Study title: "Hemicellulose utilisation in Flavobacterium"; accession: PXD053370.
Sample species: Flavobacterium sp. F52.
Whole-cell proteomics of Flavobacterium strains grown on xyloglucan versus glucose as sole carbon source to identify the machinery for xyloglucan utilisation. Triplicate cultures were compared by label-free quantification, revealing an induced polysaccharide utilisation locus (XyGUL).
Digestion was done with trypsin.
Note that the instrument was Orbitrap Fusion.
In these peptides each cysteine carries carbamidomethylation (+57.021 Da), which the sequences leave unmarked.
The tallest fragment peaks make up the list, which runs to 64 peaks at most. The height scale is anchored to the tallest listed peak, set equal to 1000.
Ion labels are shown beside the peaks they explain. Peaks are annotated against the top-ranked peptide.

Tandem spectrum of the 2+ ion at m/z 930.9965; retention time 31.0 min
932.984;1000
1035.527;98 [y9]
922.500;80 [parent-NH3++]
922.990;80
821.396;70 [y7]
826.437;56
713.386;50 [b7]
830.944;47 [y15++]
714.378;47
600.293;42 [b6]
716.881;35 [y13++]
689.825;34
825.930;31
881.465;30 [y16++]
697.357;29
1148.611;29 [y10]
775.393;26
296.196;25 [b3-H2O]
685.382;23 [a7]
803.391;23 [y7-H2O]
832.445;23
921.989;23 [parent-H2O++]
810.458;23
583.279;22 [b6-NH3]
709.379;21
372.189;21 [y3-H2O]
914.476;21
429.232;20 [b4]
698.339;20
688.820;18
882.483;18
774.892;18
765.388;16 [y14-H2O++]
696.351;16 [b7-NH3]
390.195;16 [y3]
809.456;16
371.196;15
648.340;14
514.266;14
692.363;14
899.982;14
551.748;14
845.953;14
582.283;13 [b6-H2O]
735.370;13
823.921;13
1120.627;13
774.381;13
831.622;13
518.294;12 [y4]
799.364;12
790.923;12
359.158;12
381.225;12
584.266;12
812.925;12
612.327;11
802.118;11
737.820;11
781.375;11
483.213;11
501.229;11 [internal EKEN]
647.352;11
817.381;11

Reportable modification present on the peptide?
Modifications to report: none.

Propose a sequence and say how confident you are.
VTLDGNLLTISSEKENK (high, 99%)

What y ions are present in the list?
y3, y4, y7, y9, y10, y13, y15 and y16.